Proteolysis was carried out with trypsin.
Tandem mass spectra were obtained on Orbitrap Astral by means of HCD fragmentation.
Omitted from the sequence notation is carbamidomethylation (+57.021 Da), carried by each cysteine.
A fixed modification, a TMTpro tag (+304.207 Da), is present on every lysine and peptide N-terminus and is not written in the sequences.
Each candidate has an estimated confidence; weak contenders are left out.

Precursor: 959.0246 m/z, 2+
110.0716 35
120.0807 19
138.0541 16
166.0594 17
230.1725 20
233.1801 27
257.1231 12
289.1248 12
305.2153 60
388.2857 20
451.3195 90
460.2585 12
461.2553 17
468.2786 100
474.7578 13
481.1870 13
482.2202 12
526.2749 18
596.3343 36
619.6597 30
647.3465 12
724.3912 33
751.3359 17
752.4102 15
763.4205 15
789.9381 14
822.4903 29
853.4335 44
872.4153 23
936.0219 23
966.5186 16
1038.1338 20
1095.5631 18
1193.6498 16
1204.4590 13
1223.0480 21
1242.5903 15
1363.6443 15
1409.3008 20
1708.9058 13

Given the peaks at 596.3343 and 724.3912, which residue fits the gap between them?
Delta = 128.0569; match: glutamine (Q) (residue mass 128.0586).

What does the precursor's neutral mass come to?
The value is 1916.035 Da, the product of (m/z − 1.00728) and 2.

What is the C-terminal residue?
The residue is lysine (K).

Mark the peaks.
intact tag at 305.2153, y1 at 451.3195, b1 at 468.2786, b2 at 596.3343, b3 at 724.3912, y4 at 822.4903, b4 at 853.4335, b5 at 966.5186, b6 at 1095.5631, y7 at 1193.6498

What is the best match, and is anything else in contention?
YQQELEEEIK - very strong

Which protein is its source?
Atlastin-3 (ATL3, Q6DD88), residues 413 to 422.

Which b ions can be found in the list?
b1, b2, b3, b4, b5 and b6.